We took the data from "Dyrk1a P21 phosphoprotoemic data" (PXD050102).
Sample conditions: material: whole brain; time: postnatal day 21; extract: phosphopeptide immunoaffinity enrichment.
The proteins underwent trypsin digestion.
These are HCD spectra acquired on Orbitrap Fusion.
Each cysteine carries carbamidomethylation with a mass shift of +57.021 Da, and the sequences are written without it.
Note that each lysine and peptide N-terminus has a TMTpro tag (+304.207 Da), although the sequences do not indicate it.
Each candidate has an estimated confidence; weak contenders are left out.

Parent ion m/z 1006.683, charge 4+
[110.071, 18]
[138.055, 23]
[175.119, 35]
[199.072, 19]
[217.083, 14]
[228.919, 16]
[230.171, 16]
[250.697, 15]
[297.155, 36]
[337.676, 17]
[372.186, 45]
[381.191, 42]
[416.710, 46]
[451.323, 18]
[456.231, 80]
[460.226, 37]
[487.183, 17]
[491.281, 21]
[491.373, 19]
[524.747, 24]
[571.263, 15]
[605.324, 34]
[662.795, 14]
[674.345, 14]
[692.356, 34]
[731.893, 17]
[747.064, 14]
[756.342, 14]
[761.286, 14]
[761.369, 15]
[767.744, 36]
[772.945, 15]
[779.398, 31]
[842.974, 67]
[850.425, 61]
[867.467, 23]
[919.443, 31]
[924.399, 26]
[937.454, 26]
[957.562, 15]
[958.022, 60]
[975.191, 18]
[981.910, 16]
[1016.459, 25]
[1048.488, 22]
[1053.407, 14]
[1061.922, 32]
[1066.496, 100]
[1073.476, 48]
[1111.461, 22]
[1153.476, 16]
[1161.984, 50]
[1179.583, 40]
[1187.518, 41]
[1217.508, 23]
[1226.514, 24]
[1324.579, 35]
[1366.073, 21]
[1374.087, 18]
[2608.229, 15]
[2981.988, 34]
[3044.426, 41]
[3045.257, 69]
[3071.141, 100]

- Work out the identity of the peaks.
  175.119 (y1 +R), 456.231 (y4 +GSH), 571.263 (y5 +D), 756.342 (y7 +NA), 1016.459 (y9 +PY), 1073.476 (y10 +G), 1187.518 (y11 +N), 1324.579 (y12 +H), 662.795 (y12++), 924.399 (y16++), 981.910 (y17++ +D), 1061.922 (y18++ +C), 1111.461 (y19++ +V), 1161.984 (y20++ +T), 1366.073 (y23++ +S[+79.9663]LQ), 491.281 (b2 +DA), 605.324 (b3 +N), 692.356 (b4 +S), 779.398 (b5 +S), 850.425 (b6 +A), 937.454 (b7 +S), 1066.496 (b8 +E), 1179.583 (b9 +I), 1053.407 (y18-NH3++), 1153.476 (y20-NH3++), 1217.508 (y21-NH3++), 1374.087 (y24-H3PO4++), 674.345 (b4-H2O), 761.369 (b5-H2O), 919.443 (b7-H2O), 1048.488 (b8-H2O), 199.072 (int. SE-H2O), 217.083 (int. SE), 110.071 (immonium H)

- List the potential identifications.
  DANSSASEINS[+79.9663]LQTVCDSSYWHNGPYNADGSHR - 95%

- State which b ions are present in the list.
  b2, b3, b4, b5, b6, b7, b8 and b9.